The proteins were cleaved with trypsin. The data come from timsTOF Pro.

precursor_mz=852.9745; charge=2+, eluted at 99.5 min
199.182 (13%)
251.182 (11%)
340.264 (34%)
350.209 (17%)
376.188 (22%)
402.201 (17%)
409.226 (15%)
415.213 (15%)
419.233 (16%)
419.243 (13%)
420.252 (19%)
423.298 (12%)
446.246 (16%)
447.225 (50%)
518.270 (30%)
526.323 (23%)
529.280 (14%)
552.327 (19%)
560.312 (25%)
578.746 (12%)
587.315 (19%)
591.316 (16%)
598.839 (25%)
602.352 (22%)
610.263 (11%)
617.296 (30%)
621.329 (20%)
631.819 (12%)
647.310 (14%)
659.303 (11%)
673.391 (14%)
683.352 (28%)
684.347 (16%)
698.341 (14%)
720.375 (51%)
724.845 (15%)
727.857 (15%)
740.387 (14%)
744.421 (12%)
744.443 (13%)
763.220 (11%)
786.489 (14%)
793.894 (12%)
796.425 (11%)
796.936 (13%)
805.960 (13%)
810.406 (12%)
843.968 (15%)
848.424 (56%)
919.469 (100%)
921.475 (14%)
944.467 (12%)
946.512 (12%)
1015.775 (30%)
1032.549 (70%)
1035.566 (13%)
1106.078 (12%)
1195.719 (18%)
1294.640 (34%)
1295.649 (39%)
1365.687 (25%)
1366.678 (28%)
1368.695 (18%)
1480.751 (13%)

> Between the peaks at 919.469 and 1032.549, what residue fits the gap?
The difference is 113.080, which corresponds to leucine or isoleucine (L/I), residue mass 113.084.

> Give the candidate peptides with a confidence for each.
#1 ILLAN(deam)FLAQTEALMR | 99%

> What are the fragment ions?
a2	199.182
b3	340.264
internal-N(deam)FL	376.188
y3	419.243
internal-LAN(deam)F	447.225
b5	526.323
b6	673.391
y12^2	683.352
y6	720.375
b7	786.489
y14^2	796.425
parent-H2O^2	843.968
y7	848.424
y8	919.469
y9	1032.549
y11	1294.640
y11 M+1	1295.649
y12	1365.687

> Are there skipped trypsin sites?
None.

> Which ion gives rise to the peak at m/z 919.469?
The m/z 919.469 peak is y8, meaning the last 8 residues (AQTEALMR), charge 1+.

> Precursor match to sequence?
Against the calculated m/z of 852.9713, the error is +3.8 ppm.